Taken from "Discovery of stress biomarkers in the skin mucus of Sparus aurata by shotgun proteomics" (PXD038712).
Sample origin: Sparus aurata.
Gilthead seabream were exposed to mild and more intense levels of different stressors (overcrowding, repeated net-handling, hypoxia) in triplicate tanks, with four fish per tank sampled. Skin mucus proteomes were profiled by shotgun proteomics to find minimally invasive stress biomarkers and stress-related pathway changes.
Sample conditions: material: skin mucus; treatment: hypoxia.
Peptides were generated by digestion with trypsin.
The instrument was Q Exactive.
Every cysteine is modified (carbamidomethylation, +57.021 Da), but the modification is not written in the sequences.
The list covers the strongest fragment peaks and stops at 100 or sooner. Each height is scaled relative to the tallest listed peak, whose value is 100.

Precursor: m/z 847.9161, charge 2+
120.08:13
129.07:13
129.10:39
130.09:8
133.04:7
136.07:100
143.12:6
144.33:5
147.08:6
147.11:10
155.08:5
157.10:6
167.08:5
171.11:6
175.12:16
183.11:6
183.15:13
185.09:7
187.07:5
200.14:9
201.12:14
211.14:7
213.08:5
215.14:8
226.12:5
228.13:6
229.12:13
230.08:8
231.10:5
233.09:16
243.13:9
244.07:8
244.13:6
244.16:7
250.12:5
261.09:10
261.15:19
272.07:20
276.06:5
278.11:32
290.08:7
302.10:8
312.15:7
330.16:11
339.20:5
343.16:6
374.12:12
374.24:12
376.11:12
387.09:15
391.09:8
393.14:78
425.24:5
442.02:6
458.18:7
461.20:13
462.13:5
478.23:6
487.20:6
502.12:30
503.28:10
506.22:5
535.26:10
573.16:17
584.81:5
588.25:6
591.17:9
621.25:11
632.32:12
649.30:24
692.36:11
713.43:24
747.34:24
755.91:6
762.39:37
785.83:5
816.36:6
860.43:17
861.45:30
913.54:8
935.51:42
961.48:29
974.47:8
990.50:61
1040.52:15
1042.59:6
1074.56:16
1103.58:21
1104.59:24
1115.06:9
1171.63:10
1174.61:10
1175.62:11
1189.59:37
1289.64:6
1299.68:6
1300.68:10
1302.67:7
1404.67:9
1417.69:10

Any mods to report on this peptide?
No modifications to list.

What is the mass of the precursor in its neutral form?
1693.818 Da, calculated as (m/z − 1.00728) × 2.

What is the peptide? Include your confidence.
YNDIDLTIDEEINK (90%)

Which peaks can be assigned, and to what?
{"136.07": "imm Y", "393.14": "b3+", "129.10": "y1-H2O+", "1189.59": "y10+", "278.11": "b2+", "961.48": "y8+", "747.34": "y6+", "261.15": "y2+", "860.43": "y7+", "1074.56": "y9+", "376.11": "b3-NH3+", "632.32": "y5+", "374.12": "int DEE", "374.24": "y3+", "330.16": "int DLT", "621.25": "b5+", "503.28": "y4+", "147.11": "y1+", "261.09": "b2-NH3+", "1417.69": "y12+", "130.09": "y1-NH3+", "1302.67": "y11+", "312.15": "int DLT-H2O", "458.18": "int NDID", "478.23": "a4+", "487.20": "int IDEE", "343.16": "int NDI", "244.13": "y2-NH3+", "250.12": "a2+", "506.22": "b4+"}
Apparently also in the isolation window: ECDDAIEVLNSCIR (2+, m/z 847.38): y1+ 175.12, b2+ 290.08, y4+ 535.26, b5+ 591.17, y5+ 649.30, y6+ 762.39, y7+ 861.45, y8+ 990.50, y9+ 1103.58, y10+ 1174.61, y11+ 1289.64, y12+ 1404.67